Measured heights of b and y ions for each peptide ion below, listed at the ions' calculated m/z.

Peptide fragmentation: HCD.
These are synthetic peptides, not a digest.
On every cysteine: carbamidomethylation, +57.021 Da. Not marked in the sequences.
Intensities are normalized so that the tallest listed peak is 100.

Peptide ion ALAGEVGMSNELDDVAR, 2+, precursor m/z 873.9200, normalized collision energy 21
175.119 5 y1
185.128 7 b2
246.156 8 y2
256.166 6 b3
313.187 3 b4
345.224 3 y3
442.230 22 b5
460.251 6 y4
541.298 35 b6
575.278 10 y5
598.320 9 b7
603.775 1 y11^2
653.309 8 y12^2
688.362 9 y6
717.830 3 y13^2
729.360 15 b8
746.341 17 y14^2
781.859 39 y15^2
816.392 6 b9
817.405 7 y7
838.401 3 y16^2
930.435 2 b10
931.448 15 y8
1018.480 44 y9
1059.478 5 b11
1149.521 19 y10
1172.562 4 b12
1206.542 100 y11
1287.589 4 b13
1305.610 37 y12
1402.615 1 b14
1434.653 5 y13
1491.674 9 y14
1501.684 4 b15
1562.712 5 y15
1572.721 3 b16

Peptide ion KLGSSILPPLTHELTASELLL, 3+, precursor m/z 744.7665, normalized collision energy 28
132.102 4 y1
245.186 20 y2
398.750 1 b8^2
586.356 2 b6
687.393 3 b13^2
699.440 14 b7
743.935 5 b14^2
794.459 6 b15^2
829.977 14 b16^2
873.493 12 b17^2
924.030 5 y17^2
938.015 100 b18^2
994.557 93 b19^2
1051.099 8 b20^2

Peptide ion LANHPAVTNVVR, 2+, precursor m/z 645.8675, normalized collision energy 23
175.119 5 y1
185.128 2 b2
274.187 1 y2
299.171 5 b3
428.256 3 y8^2
436.230 46 b4
487.299 1 y4
496.785 24 y9^2
509.277 1 b10^2
533.283 2 b5
553.807 24 y10^2
588.346 6 y5
589.325 11 y11^2
604.320 1 b6
687.415 3 y6
703.389 3 b7
758.452 6 y7
855.505 100 y8
992.564 5 y9
1106.607 2 y10
1116.616 4 b11

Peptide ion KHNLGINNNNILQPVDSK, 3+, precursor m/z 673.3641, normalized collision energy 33
147.113 5 y1
234.145 26 y2
266.161 7 b2
273.150 2 y5^2
349.172 19 y3
380.204 4 b3
446.243 7 b8^2
448.240 5 y4
493.288 8 b4
503.265 13 b9^2
545.293 100 y5
550.310 3 b5
560.286 31 b10^2
616.828 14 b11^2
663.394 11 b6
673.352 24 y6
777.437 8 b7
786.436 49 y7
891.480 6 b8
899.520 9 y8
1005.522 4 b9
1013.563 5 y9
1119.565 8 b10
1232.649 2 b11

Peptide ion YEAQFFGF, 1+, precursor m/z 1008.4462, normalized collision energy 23
223.108 4 y2
293.113 46 b2
364.150 33 b3
370.176 11 y3
492.209 75 b4
517.245 27 y4
639.277 100 b5
645.303 17 y5
716.340 23 y6
786.346 57 b6
843.367 14 b7

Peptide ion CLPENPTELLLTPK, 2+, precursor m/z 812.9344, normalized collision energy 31
147.113 6 y1
244.166 48 y2
274.122 46 b2
345.213 26 y3
371.175 5 b3
458.297 7 y4
500.217 4 b4
506.308 9 y9^2
563.329 7 y10^2
571.381 12 y5
614.260 2 b5
676.377 98 y12^2
684.465 11 y6
732.919 6 y13^2
813.508 28 y7
914.556 8 y8
1011.608 82 y9
1125.651 43 y10
1254.694 16 y11
1351.747 100 y12

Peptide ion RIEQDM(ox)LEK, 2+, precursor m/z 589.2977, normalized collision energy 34
147.113 51 y1
270.192 6 b2
276.155 28 y2
321.664 9 b5^2
389.239 11 y3
395.182 21 b6^2
399.235 17 b3
527.294 13 b4
536.275 17 y4
642.321 100 b5
789.356 47 b6
902.440 26 b7
1031.483 28 b8

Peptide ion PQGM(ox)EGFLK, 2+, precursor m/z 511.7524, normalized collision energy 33
147.113 74 y1
226.119 85 b2
260.197 35 y2
283.140 13 b3
407.265 7 y3
430.175 10 b4
463.226 7 y8^2
464.287 27 y4
559.218 10 b5
593.329 14 y5
616.240 14 b6
740.365 6 y6
763.308 21 b7
797.386 100 y7
876.392 9 b8
925.445 39 y8

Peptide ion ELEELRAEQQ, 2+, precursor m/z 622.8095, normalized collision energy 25
147.076 100 y1
243.134 35 b2
275.135 27 y2
372.177 15 b3
404.178 3 y3
437.225 2 y7^2
475.215 11 y4
485.746 2 b8^2
501.219 8 b4
501.746 8 y8^2
549.775 8 b9^2
558.288 7 y9^2
614.303 36 b5
631.316 51 y5
744.400 43 y6
770.404 15 b6
841.441 11 b7
873.442 57 y7
970.484 43 b8
1002.485 89 y8
1098.543 59 b9
1115.569 2 y9

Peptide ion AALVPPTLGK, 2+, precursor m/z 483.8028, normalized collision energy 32
143.081 9 b2
204.134 2 y2
256.166 43 b3
306.689 17 y6^2
317.218 2 y3
355.234 3 b4
418.266 2 y4
515.319 9 y5
612.372 100 y6
711.440 10 y7
824.524 2 y8

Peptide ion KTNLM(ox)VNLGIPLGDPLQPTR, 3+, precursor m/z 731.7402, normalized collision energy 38
175.119 7 y1
302.660 1 b5^2
373.219 13 y3
409.215 2 b7^2
501.278 4 y4
547.304 6 y10^2
604.312 4 b5
614.362 3 y5
703.381 4 b6
711.415 100 y6
817.424 6 b7
826.442 5 y7
883.463 20 y8
930.508 2 b8
959.527 2 b18^2
987.529 12 b9
996.547 11 y9
1093.600 28 y10
1100.613 4 b10

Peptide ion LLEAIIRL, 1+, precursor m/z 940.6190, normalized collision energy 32
227.175 11 b2
288.203 4 y2
356.218 11 b3
401.287 3 y3
427.255 37 b4
514.371 3 y4
540.339 20 b5
585.408 34 y5
653.423 4 b6
809.524 14 b7
827.535 100 y7

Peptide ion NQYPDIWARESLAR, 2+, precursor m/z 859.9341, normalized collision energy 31
175.119 22 y1
243.109 47 b2
406.172 18 b3
446.272 11 y4
494.770 4 y8^2
551.312 100 y9^2
575.315 4 y5
657.352 14 y11^2
738.883 11 y12^2
802.913 3 y13^2
988.532 2 y8
1101.616 4 y9
1144.553 3 b9
1273.596 6 b10
1313.696 6 y11
1476.759 6 y12
1544.749 12 b13